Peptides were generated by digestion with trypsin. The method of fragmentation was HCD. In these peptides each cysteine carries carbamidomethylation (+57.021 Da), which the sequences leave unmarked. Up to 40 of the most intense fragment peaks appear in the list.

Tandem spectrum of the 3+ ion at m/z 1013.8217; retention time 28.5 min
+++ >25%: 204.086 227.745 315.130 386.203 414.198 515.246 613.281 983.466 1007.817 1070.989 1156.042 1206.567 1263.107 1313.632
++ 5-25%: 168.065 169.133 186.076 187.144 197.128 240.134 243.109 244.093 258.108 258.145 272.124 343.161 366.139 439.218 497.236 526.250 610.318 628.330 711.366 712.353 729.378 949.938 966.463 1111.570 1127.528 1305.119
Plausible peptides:
1. AADGVTLTGINQTGDQSGQNKPSSVSSYEK, probability 99%
Elemental formula: C125H203N37O51 | Calculated monoisotopic mass: 3038.4429 Da | Explained intensity: 78% | Observed mass: 3038.443 Da
Fragment annotation: 1206.567 (y23 2+); 1313.632 (y25 2+); 1156.042 (y22 2+); 983.466 (y9); 386.203 (a5); 414.198 (b5); 1070.989 (y20 2+); 1263.107 (y24 2+); 315.130 (b4); 613.281 (y5); 1007.817 (precursor-H2O 3+); 515.246 (b6); 343.161 (internal ADGV); 628.330 (b7); 244.093 (internal DQ); 610.318 (b7-H2O); 1127.528 (y21 2+); 258.145 (y2-H2O); 272.124 (internal DGV); 497.236 (b6-H2O); 729.378 (b8); 258.108 (b3); 711.366 (b8-H2O); 949.938 (y18 2+); 1305.119 (y25-NH3 2+); 526.250 (y4); 243.109 (internal NQ); 966.463 (y28 3+); 439.218 (y3); 1111.570 (y10); 712.353 (y6)